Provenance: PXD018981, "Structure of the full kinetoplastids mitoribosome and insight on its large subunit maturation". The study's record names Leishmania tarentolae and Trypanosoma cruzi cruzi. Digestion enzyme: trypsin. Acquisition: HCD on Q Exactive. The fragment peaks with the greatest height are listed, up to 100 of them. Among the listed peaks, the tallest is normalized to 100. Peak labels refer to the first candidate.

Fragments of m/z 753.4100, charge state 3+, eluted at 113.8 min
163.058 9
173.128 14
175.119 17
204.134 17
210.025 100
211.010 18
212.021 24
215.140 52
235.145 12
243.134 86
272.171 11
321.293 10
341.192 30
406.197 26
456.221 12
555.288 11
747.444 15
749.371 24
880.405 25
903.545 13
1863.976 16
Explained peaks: 204.134 [y2 +GK], 341.192 [y3 +H], 456.221 [y4 +D], 555.288 [y5 +V], 749.371 [y7 +GH], 880.405 [y8 +M], 243.134 [b2 +IE], 406.197 [b3 +Y], 215.140 [a2]
Interpretation: IEYLPRPPIVSIMGHVDHGK, 90%
Formula: C103H164N28O27S; Monoisotopic mass: 2257.2041 Da; Mass error: +1.8 ppm; Matched intensity: 52%; Source protein: Translation initiation factor IF-2, chloroplastic (LtaPh_2211900, A0A640KHR1); Species: Leishmania tarentolae